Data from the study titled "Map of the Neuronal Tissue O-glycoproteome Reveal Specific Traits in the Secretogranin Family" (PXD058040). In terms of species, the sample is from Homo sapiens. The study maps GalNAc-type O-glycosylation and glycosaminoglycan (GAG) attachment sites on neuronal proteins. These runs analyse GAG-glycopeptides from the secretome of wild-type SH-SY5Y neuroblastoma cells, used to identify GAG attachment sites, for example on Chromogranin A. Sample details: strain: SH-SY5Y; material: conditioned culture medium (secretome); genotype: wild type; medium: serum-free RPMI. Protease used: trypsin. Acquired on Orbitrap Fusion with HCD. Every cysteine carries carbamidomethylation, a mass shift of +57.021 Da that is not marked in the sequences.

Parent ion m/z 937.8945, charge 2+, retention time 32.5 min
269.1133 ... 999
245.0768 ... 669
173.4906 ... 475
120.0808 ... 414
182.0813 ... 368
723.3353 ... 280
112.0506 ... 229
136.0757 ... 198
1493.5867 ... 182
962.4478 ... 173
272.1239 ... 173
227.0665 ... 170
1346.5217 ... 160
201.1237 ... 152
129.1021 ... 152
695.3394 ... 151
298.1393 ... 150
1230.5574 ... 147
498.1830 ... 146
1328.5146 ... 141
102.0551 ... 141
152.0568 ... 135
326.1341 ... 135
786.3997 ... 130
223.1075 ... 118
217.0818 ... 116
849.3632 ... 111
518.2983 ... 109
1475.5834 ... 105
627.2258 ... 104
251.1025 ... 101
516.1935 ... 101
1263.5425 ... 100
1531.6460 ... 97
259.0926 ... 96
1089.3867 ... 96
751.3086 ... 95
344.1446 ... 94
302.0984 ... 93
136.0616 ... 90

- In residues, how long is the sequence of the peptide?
  It has 16 residues.

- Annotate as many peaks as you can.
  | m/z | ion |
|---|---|
| 102.06 | a1 |
| 120.08 | Imm-F |
| 136.08 | Imm-Y |
| 182.08 | y1 |
| 201.12 | internal IS |
| 217.08 | a2 |
| 227.07 | b2-H2O |
| 245.08 | b2 |
| 251.10 | y2-H2O |
| 259.09 | internal EE |
| 269.11 | y2 |
| 272.12 | internal DVG |
| 302.10 | internal GDE |
| 326.13 | b3-H2O |
| 344.14 | b3 |
| 498.18 | b5-H2O |
| 516.19 | b5 |
| 518.30 | internal KEFI |
| 627.23 | b6-H2O |
| 786.40 | y6 |
| 1089.39 | b10 |
| 1230.56 | y10 |
| 1328.51 | b12-H2O |
| 1346.52 | b12 |
| 1475.58 | b13-H2O |
| 1493.59 | b13 |
| 1531.65 | y13 |

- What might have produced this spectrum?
  EDVGDEGEEEKEFISY 0.99

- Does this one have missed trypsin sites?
  Total missed: 1 (after K11).

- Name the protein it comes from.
  Cytoplasmic dynein 1 heavy chain 1 (DYNC1H1, Q14204), residues 86 to 101.

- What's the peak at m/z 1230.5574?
  The peak at m/z 1230.5574 is the ion y10, which here means the last 10 residues (GEEEKEFISY), charge 1+.